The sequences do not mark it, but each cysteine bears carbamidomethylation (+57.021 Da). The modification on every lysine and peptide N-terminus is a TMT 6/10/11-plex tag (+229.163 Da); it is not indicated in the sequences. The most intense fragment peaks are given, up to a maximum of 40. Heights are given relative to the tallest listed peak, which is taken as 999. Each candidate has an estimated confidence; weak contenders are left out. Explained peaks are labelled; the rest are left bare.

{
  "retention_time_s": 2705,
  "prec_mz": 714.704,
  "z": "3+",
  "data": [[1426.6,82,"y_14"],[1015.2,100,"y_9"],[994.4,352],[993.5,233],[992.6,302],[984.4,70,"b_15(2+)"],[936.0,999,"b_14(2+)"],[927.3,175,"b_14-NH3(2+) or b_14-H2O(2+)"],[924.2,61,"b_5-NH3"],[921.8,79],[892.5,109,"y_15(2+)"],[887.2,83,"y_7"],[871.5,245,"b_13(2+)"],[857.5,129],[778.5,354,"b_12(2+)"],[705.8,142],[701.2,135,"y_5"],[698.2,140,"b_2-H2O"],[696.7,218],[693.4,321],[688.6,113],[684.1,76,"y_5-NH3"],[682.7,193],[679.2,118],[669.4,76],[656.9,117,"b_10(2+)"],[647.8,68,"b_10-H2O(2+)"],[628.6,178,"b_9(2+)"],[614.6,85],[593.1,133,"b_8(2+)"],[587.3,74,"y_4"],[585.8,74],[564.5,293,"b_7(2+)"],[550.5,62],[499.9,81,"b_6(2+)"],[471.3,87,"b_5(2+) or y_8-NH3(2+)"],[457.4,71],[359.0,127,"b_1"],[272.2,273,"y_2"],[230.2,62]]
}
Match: EKPGAGEGAGENWEPR, very high
Modified residues: only the fixed ones; Elemental formula: C87[13C]8H146N24[15N]2O30; Explained intensity: 61%; Backbone bonds with an ion: 12 of 15; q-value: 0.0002; Organism: Homo sapiens; Neutral mass: 2141.090 Da

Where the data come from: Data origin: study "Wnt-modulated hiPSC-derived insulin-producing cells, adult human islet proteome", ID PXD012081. Taxonomy: Homo sapiens. Recorded for this sample: run type: fraction series; material: hiPSC-derived pancreatic endocrine cells and adult pancreatic islets (mixed in TMT pool); extract: basic pH reversed-phase peptide fraction. The peptides result from digestion with trypsin. MS2 spectra: CID, acquired on Orbitrap Fusion. The fragment scans are low resolution (about ±0.5 m/z).